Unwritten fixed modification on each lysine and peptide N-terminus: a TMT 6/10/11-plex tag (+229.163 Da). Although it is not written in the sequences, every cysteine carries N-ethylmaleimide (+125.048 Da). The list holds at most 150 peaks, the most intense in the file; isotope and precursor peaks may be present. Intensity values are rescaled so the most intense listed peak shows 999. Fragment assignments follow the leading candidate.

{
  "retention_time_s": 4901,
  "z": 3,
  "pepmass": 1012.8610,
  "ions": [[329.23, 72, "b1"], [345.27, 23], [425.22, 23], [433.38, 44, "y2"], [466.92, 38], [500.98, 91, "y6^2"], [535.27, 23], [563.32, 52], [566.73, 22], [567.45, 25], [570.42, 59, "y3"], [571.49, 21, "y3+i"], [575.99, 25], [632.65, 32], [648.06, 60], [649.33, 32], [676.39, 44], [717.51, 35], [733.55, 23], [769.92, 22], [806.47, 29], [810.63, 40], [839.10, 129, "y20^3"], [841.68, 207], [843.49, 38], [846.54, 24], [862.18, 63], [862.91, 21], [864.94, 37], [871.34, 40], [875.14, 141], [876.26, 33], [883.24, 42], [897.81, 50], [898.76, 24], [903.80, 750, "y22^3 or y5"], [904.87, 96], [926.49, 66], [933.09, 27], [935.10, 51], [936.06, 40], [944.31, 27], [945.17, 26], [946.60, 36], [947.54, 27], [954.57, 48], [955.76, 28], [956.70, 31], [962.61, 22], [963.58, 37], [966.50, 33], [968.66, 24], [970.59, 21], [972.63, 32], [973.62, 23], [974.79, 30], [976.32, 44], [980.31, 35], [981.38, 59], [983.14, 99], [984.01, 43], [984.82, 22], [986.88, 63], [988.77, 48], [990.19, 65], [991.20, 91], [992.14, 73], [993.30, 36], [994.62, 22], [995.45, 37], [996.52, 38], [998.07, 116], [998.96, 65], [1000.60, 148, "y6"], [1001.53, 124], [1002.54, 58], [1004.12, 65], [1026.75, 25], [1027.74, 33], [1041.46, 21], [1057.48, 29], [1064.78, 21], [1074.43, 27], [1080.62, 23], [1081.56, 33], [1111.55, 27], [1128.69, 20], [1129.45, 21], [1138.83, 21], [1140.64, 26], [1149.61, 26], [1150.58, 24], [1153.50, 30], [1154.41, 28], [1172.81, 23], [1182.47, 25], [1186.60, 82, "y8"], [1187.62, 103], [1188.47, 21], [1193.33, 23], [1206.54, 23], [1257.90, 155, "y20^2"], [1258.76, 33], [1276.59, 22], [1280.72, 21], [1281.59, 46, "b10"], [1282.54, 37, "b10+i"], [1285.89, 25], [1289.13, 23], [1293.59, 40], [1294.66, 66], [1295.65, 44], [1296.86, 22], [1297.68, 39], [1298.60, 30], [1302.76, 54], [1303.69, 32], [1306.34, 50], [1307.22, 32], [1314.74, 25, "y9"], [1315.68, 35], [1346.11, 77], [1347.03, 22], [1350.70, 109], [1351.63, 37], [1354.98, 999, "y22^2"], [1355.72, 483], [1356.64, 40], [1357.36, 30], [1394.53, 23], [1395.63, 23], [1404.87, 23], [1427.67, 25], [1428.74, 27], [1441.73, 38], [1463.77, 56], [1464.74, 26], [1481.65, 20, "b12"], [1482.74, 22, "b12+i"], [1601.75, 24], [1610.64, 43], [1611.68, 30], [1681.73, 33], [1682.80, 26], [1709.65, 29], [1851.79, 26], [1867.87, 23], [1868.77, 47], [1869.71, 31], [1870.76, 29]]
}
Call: VPPPPQSMSMAEQLQGEPWFHGK (confident)
Elemental formula: C132[13C]8H212N32[15N]2O37S2
Calculated monoisotopic mass: 3035.5403 Da
Mass error: +6.9 ppm
Matched intensity: 32%
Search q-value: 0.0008
Source protein: SHC-transforming protein 1 (Shc1, P98083)
Location: 466-488
Protein's organism: Mus musculus
Neutral mass: 3035.561 Da
Order not fixed by the main ion series: P4-M10, A11-E12, Q13-L14, G16-E17, P18-F20, G22-K23

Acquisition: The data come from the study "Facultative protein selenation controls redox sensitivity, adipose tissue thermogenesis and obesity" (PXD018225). Derived from Mus musculus. For digestion, trypsin was used. Data were collected with CID fragmentation on LTQ Orbitrap Velos. Expect fragment mass errors of up to 0.5 m/z.